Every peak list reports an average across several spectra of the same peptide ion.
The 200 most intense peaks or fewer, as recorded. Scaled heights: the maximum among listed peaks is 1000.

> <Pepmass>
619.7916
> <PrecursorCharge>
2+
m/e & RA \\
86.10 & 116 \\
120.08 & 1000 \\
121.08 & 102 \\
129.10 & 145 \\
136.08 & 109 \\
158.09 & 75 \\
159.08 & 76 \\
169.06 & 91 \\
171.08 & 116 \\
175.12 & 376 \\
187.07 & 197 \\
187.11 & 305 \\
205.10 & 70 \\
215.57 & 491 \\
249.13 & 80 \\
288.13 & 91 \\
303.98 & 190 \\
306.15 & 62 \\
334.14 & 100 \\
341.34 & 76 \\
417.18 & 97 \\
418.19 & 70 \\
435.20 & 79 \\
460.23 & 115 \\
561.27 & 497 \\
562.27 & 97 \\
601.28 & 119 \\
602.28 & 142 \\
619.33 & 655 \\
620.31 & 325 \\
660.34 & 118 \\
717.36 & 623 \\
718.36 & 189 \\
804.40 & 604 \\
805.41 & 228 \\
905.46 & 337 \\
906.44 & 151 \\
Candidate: EGFTSGVTNNGR, probability 0.99
Monoisotopic mass: 1237.5687 Da | Explained intensity: 63% | Cleavages seen: 8 of 11
Matched peaks: y1 175.12, y4 460.23, y5 561.27, y6 660.34, y7 717.36, y8 804.40, y9 905.46, b2 187.07, b3 334.14, b4 435.20, y1-NH3 158.09, b2-H2O 169.06, b4-H2O 417.18, a2 159.08, a3 306.15, int. GF 205.10, int. FT 249.13, imm F 120.08, imm F iso1 121.08, y5 iso1 562.27, y7 iso1 718.36, y8 iso1 805.41

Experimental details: Species: Escherichia coli. Acquired with HCD fragmentation.